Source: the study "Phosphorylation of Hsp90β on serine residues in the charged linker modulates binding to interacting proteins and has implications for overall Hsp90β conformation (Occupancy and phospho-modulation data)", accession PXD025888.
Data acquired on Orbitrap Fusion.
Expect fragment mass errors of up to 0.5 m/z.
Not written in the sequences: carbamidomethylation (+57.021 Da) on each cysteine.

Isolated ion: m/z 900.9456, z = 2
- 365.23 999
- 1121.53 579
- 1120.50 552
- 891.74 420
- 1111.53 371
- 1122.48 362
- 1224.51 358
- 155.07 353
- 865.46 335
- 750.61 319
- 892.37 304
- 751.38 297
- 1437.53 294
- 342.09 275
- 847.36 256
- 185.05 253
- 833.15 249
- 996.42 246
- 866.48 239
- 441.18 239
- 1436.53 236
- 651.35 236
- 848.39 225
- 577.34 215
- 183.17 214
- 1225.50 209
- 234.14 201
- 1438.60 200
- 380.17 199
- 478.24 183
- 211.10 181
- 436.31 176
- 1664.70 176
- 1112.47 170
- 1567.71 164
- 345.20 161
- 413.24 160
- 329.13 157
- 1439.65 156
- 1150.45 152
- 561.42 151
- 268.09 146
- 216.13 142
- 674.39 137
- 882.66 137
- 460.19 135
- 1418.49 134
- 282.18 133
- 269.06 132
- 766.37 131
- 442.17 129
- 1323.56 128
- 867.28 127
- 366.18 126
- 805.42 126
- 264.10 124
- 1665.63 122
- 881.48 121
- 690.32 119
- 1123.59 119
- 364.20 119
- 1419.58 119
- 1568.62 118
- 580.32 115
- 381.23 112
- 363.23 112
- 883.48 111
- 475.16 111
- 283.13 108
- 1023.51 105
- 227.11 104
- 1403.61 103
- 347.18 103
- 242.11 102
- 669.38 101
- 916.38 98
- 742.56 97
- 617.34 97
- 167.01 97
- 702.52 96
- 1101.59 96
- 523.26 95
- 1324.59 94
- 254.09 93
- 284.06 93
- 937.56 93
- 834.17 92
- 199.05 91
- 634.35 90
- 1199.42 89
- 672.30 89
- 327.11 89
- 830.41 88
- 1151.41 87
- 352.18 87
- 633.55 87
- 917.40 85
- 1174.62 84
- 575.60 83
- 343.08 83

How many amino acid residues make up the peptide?
The peptide is 17 residues long.

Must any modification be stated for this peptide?
Yes. The peptide carries the following: a heavy SILAC label on K1 and a heavy SILAC label on K17.

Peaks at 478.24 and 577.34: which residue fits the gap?
That is a gap of 99.10, so it matches valine (V) (residue mass 99.07).

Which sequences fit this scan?
K[Label:13C(6)15N(2)]PEDVLDDDDAGSAPLK[Label:13C(6)15N(2)] (near certain, 99%)

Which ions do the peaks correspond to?
y1: 155.07
y2: 268.09
y3: 365.23
y4: 436.31
y5: 523.26
y6: 580.32
y7: 651.35
y8: 766.37
y9: 881.48
y9(2+): 441.18
y10: 996.42
y11: 1111.53
y12: 1224.51
y13: 1323.56
y14: 1438.60
y15: 1567.71
y16: 1664.70
b2: 234.14
b3: 363.23
b4: 478.24
b5: 577.34
b6: 690.32
b7: 805.42
b10: 1150.45
b14: 1436.53
y3-H2O: 347.18
y7-NH3: 634.35
b2-H2O: 216.13
b3-H2O: 345.20
b4-H2O: 460.19
b6-H2O: 672.30
b14-H2O: 1418.49
parent-H2O(2+): 891.74
y3 M+1: 366.18
y11 M+1: 1112.47
b10 M+1: 1151.41
y12 M+1: 1225.50
y13 M+1: 1324.59
y14 M+1: 1439.65
y15 M+1: 1568.62
y16 M+1: 1665.63

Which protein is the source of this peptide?
Basigin (BSG, P35613), residues 350 to 366.

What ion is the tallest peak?
That peak, m/z 365.23, is y3: the last 3 residues (PLK), charge 1+.

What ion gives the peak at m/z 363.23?
At m/z 363.23 the ion is b3, which denotes the first 3 residues (KPE), charge 1+.